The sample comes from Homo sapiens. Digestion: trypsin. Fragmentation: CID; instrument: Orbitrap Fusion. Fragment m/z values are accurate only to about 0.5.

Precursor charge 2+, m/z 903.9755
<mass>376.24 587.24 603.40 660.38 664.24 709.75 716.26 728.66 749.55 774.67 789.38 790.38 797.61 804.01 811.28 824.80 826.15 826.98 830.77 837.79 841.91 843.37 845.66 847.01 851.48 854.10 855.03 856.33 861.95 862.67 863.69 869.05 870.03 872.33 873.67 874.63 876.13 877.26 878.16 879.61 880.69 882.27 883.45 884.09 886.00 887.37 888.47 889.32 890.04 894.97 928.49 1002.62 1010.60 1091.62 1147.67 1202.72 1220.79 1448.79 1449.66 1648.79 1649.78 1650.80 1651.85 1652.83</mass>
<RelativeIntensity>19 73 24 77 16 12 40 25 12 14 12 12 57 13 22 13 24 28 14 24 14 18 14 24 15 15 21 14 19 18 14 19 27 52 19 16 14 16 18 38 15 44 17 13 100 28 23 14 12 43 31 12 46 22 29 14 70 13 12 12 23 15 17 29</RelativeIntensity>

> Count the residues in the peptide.
Residue count: 11.

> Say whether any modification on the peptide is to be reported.
Yes, report a TMT 6/10/11-plex tag on the N-terminus, acetylation on K10 and a TMT 6/10/11-plex tag on K11.

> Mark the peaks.
  376.24 y1
  603.40 y3
  660.38 y4
  797.61 y5
  928.49 y6
  1091.62 y7
  1220.79 y8
  1448.79 y10
  587.24 b3
  716.26 b4
  879.61 b5
  1010.60 b6
  1147.67 b7
  1202.72 y8-H2O
  894.97 p-H2O^2
  880.69 b5 13C
  1449.66 y10 13C

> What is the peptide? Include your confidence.
(+229.16)-ELDEYMHGGK(+42.01)K(+229.16), probability 99%

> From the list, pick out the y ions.
y1, y3, y4, y5, y6, y7, y8 and y10.

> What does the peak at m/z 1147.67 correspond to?
The annotation at m/z 1147.67 is b7, which stands for the first 7 residues (ELDEYMH), charge 1+.

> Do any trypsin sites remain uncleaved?
Missed cleavages: none.

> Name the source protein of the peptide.
Phosphorylated adapter RNA export protein (PHAX, Q9H814), residues 174 to 184.